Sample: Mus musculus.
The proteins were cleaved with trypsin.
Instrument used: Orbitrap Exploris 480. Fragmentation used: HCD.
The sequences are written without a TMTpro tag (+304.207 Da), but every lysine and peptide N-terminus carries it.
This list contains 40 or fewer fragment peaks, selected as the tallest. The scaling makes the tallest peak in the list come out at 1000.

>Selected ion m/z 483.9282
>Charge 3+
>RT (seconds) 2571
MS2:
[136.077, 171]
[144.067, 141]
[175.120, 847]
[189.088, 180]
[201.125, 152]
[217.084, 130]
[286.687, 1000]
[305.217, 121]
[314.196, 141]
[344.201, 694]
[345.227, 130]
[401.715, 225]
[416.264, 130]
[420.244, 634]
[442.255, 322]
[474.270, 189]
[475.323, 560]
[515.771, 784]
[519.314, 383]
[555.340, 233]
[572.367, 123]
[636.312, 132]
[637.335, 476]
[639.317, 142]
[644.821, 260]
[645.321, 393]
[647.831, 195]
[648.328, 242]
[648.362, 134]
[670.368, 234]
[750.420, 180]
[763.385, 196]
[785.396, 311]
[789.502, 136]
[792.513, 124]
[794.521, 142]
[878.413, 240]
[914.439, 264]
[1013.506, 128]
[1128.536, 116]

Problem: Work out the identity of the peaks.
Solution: y4^2+ (286.687) | y1 (175.120) | y8^2+ (515.771) | y5^2+ (344.201) | b1 (420.244) | b2 (519.314) | y3-NH3 (442.255) | y6-NH3 (785.396) | y7-NH3 (914.439) | b5 (878.413) | y5-NH3 (670.368) | y4-NH3 (555.340) | y6^2+ (401.715) | b4 (763.385) | y2-NH3 (314.196) | b3 (648.362) | y8-NH3 (1013.506) | y4 (572.367) | whole tag (305.217)

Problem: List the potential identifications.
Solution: DVEDDLQRR
Match confidence: confident, 99%

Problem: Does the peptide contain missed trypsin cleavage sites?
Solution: 1 missed: after R8.

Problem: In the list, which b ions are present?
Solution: b1, b2, b3, b4 and b5.